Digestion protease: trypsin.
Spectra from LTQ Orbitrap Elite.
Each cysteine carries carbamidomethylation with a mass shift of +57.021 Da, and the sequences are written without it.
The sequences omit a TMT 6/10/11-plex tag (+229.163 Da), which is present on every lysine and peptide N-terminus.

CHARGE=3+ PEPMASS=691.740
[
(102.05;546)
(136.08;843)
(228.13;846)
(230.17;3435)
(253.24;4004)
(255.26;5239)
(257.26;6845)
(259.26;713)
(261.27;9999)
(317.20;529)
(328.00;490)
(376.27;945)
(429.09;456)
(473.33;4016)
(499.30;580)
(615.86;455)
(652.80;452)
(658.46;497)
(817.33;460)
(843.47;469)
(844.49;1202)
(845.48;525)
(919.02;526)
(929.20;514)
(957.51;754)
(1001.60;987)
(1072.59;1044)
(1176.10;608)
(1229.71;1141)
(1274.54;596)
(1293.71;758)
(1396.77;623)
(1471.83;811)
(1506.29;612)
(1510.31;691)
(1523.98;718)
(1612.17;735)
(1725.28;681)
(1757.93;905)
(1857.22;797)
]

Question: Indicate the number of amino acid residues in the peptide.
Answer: Residue count: 12.

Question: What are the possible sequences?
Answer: AKVEDVEIEEPK
Match confidence: high, 99%

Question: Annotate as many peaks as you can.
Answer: 376.27 [y1], 473.33 [y2], 844.49 [y5], 1072.59 [y7], 658.46 [b2], 1001.60 [b5], 1229.71 [b7], 1471.83 [b9], 102.05 [imm E], 230.17 [tag ion]